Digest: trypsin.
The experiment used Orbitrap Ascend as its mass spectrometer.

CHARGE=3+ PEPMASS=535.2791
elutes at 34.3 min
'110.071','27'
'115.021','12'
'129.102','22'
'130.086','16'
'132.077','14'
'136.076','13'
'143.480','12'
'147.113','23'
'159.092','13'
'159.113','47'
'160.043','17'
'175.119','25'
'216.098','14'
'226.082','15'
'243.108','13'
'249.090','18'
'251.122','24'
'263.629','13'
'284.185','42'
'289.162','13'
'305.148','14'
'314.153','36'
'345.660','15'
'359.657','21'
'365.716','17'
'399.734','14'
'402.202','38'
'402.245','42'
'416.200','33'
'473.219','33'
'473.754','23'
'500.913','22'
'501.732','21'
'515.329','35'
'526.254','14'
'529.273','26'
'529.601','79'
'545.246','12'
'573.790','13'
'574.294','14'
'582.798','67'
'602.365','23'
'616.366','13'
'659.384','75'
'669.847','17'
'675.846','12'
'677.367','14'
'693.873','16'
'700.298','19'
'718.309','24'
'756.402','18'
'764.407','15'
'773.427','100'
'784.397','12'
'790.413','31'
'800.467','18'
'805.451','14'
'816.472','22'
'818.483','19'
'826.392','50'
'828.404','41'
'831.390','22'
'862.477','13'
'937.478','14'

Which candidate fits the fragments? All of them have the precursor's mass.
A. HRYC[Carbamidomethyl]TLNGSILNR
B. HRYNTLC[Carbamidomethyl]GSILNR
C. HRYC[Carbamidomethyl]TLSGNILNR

It is A, HRYC[Carbamidomethyl]TLNGSILNR.

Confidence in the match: fairly confident
Explained peaks:
| m/z | ion |
|---|---|
| 773.427 | y(7) |
| 529.601 | precursor-NH3³⁺ |
| 659.384 | y(6) |
| 402.245 | y(3) |
| 515.329 | y(4) |
| 473.219 | b(7)²⁺ |
| 416.200 | b(6)²⁺ |
| 110.071 | imm H |
| 529.273 | precursor-H2O³⁺ |
| 175.119 | y(1) |
| 718.309 | b(5) |
| 602.365 | y(5) |
| 831.390 | b(6) |
| 501.732 | b(8)²⁺ |
| 359.657 | b(5)²⁺ |
| 700.298 | b(5)-H2O |
| 756.402 | y(7)-NH3 |
| 574.294 | y(10)²⁺ |
| 289.162 | y(2) |
| 136.076 | imm Y |
| 545.246 | b(9)²⁺ |